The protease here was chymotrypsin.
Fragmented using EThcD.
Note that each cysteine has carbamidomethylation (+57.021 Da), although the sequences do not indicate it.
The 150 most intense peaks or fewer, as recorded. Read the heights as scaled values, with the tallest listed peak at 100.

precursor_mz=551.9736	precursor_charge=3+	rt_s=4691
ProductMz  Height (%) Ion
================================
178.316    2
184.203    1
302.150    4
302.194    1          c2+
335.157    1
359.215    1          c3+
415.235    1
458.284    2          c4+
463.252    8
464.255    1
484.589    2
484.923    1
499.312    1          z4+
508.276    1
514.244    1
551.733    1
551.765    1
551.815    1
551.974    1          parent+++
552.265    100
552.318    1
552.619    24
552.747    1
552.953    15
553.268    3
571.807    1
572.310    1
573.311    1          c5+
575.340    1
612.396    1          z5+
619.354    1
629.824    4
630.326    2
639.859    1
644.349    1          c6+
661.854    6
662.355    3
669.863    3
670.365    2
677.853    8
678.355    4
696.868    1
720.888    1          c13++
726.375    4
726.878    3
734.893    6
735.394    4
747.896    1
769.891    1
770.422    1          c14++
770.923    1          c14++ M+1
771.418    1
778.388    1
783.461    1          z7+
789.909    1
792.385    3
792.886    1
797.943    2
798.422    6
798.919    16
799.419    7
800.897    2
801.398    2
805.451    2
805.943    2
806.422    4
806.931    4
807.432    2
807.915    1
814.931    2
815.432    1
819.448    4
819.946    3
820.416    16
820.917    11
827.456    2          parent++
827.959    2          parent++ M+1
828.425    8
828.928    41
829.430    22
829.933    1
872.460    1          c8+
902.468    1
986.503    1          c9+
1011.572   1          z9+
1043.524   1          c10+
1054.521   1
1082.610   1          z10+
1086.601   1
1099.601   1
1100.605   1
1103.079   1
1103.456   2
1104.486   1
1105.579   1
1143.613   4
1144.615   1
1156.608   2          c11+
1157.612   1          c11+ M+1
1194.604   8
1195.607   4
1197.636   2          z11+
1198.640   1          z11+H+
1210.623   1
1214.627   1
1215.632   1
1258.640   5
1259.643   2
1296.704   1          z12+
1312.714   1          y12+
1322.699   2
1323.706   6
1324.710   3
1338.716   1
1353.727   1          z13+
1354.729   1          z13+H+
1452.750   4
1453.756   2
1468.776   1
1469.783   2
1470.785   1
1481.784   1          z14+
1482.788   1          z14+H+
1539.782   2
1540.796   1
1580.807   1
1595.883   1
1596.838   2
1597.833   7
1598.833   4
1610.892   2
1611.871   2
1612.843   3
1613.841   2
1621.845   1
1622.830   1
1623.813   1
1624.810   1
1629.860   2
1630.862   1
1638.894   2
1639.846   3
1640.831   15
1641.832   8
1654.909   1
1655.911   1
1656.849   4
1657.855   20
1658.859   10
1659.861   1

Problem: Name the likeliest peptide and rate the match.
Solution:
- RQGVDADINGLRQVL (secure)
Another precursor seems to contribute: TSEKRAPDLQDLPW/3 at m/z 552.62, with y2+ 302.150; y3+ 415.235; y9+ 1054.521; y10+ 1210.623; y11+ 1338.716